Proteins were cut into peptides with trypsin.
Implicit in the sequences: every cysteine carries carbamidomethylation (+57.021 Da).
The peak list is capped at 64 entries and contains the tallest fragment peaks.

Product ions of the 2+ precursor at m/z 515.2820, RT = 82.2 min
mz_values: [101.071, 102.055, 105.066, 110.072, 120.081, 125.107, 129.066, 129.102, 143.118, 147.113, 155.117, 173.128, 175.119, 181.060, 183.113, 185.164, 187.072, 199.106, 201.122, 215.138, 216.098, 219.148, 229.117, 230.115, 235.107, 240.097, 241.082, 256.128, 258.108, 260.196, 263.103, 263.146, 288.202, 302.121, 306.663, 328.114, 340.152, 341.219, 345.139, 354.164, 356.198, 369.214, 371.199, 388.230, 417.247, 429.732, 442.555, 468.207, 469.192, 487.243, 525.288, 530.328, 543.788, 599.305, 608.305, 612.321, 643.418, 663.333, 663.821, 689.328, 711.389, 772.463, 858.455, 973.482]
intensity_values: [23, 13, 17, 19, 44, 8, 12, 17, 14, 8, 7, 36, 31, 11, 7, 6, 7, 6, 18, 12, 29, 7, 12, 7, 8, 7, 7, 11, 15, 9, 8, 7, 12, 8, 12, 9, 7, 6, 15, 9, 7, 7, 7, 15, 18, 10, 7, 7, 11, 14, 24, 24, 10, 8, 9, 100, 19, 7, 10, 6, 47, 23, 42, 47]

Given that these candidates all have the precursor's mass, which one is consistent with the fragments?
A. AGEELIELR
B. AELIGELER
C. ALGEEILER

The answer is A.

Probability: 0.99
Matched peaks:
mz,ion
175.119,y1
530.328,y4
101.071,a2
772.463,y6
643.418,y5
417.247,y3
258.108,b3
102.055,Imm-E
129.066,b2
288.202,y2
240.097,b3-H2O
230.115,a3